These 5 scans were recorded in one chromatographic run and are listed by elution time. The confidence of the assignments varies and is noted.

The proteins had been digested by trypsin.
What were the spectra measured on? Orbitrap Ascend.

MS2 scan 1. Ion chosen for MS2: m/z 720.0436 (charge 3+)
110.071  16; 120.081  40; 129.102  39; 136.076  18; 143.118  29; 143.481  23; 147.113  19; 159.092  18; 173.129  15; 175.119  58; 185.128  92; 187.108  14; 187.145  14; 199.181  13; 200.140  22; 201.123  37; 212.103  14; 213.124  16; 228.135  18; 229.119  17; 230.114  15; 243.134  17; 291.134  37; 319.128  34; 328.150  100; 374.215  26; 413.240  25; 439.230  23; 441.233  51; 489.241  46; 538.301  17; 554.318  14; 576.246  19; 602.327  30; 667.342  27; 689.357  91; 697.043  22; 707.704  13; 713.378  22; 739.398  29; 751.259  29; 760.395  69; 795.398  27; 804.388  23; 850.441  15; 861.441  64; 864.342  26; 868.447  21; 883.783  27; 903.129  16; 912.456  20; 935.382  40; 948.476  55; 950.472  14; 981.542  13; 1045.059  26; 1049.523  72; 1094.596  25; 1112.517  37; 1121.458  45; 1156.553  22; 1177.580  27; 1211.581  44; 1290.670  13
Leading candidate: unidentified

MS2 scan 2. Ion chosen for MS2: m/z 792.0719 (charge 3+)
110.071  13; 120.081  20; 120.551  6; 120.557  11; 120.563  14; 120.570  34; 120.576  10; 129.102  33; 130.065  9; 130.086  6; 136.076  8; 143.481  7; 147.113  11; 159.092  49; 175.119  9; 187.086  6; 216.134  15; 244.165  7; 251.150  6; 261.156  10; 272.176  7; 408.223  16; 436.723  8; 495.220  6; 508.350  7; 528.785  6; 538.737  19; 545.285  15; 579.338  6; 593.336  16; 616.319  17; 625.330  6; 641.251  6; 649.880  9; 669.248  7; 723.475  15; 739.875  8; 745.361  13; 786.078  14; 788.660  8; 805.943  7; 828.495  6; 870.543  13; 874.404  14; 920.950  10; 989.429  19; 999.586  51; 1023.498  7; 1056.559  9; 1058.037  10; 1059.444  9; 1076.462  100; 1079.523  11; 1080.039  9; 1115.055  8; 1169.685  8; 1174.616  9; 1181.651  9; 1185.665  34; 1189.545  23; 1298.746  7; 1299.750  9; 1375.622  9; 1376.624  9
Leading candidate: DFDLAITEHFADEFK[Dimethyl]TK[Dimethyl]YK
How sure: weak
Matched peaks: 110.071: immonium H, 120.081: immonium F, 129.102: y1-18, 130.086: y1-17, 136.076: immonium Y, 147.113: y1, 593.336: y9^2, 723.475: y5, 786.078: prec-18^3, 870.543: y6, 999.586: y7, 1056.559: y17^2, 1185.665: y9, 1189.545: b10, 1375.622: b12, 1376.624: b12 iso1

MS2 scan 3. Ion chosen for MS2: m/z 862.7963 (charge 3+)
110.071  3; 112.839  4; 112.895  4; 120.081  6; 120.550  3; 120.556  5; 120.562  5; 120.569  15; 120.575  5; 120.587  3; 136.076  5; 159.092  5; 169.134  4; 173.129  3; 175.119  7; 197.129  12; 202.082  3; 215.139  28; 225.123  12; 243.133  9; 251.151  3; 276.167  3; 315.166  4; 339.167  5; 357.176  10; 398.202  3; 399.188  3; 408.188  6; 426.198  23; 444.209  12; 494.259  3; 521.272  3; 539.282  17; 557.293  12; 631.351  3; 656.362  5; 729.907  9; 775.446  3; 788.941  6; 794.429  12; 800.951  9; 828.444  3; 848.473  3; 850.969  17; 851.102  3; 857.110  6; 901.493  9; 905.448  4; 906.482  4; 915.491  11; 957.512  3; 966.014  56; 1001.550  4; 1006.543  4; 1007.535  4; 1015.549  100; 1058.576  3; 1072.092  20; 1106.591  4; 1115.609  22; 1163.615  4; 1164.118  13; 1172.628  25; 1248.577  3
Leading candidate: LGSADLVEEIDSDGSK[Carbamidomethyl]IVRVTGIR
How sure: very weak
Alternative assignments: LGSADLVEEID[Carbamidomethyl]SDGSKIVRVTGIR (very weak); LGSADLVEEIDSD[Carbamidomethyl]GSKIVRVTGIR (very weak); LGSADLVEE[Carbamidomethyl]IDSDGSKIVRVTGIR (very weak)
The doubt is over which residue is modified.
Matched peaks for the leading candidate: 175.119: y1, 215.139: internal EI-28, 225.123: internal EI-18, 243.133: internal EI, 426.198: b5-18, 444.209: b5, 539.282: b6-18, 557.293: b6, 656.362: b7, 901.493: y16^2, 966.014: y17^2, 1006.543: y18-18^2, 1015.549: y18^2, 1072.092: y19^2

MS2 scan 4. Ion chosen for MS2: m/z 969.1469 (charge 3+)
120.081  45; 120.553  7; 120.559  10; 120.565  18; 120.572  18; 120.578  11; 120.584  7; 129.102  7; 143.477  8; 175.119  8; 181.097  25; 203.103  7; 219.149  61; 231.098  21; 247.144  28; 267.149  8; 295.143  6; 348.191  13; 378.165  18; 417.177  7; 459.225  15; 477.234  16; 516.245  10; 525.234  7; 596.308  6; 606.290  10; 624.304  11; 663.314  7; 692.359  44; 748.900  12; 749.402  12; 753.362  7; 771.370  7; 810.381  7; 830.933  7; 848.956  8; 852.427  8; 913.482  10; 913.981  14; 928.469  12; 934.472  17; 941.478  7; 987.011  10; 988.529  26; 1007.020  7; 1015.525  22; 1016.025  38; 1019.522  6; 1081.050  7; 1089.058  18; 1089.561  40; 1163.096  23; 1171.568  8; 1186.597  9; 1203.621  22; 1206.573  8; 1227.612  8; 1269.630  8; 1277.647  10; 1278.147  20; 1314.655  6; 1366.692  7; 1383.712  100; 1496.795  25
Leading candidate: unassigned

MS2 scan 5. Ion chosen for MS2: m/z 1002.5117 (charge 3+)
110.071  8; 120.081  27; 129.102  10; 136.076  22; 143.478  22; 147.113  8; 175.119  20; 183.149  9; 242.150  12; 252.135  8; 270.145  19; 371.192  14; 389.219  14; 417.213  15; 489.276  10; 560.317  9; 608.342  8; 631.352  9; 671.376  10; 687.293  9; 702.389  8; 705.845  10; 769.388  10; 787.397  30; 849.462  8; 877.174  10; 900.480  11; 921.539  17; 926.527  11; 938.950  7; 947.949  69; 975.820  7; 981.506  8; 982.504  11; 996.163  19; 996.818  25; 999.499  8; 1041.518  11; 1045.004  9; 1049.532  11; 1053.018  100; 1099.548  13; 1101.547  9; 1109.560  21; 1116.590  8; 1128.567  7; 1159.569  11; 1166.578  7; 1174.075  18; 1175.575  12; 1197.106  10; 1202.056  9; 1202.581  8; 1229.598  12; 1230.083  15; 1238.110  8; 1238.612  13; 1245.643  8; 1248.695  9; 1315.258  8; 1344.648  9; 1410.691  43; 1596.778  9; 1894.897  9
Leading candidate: [Acetyl]-ENSSNLIQLPLFINTTEAEFAAASVQR
How sure: very weak
Matched peaks: 120.081: immonium F, 175.119: y1, 489.276: y4, 560.317: y5, 631.352: y6, 687.293: b6, 702.389: y7, 849.462: y8, 1041.518: b9, 1049.532: y10